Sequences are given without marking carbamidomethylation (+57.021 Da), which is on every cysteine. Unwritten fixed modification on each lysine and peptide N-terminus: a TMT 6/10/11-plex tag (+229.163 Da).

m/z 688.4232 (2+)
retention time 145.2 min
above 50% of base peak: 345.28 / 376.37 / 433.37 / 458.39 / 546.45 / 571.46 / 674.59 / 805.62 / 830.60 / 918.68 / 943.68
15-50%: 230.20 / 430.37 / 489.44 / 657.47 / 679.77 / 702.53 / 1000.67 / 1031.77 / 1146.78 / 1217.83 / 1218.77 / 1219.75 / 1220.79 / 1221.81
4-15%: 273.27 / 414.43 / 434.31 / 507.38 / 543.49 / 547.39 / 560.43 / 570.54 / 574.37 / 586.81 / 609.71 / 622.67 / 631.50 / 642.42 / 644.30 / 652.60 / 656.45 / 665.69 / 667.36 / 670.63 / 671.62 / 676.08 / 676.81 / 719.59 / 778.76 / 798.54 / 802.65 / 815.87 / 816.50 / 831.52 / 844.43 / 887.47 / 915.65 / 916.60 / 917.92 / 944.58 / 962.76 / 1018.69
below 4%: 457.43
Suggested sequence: DILMQIGK
Chance of being right: 99%
Mods: only the fixed ones
Molecular formula: C56[13C]8H112N12[15N]2O16S
Precursor error: +0.6 ppm
Cleavages seen: 7 of 7
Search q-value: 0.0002
Organism: Homo sapiens
Neutral mass: 1374.832 Da
Order taken from the database: none
Assignments: b1+ at 345.28; y1+ at 376.37; a2+ at 430.37; y2+ at 433.37; y2+ iso1 at 434.31; b2+ at 458.39; a3+ at 543.49; y3+ at 546.45; y3+ iso1 at 547.39; b3+ at 571.46; y4-NH3+ at 657.47; y4+ at 674.59; p-H2O++ at 679.77; b4+ at 702.53; y5+ at 805.62; b5+ at 830.60; b5+ iso1 at 831.52; a6+ at 915.65; y6+ at 918.68; b6+ at 943.68; b6+ iso1 at 944.58; b7+ at 1000.67; y7+ at 1031.77

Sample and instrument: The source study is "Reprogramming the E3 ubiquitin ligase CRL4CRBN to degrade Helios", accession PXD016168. The analysed material came from Homo sapiens. Experimental condition: run type: fraction series; strain: Jurkat; material: cells; health: T-cell acute lymphoblastic leukemia cell line; time: 4 hours; tmt channels: vehicle (DMSO) x3, ALV1 1 µM, ALV2 1 µM; fraction: 20. Proteins were proteolysed with trypsin. The spectra come from Orbitrap Fusion Lumos, and fragmentation was by CID. Low-resolution MS/MS; allow 0.5 m/z on fragment masses.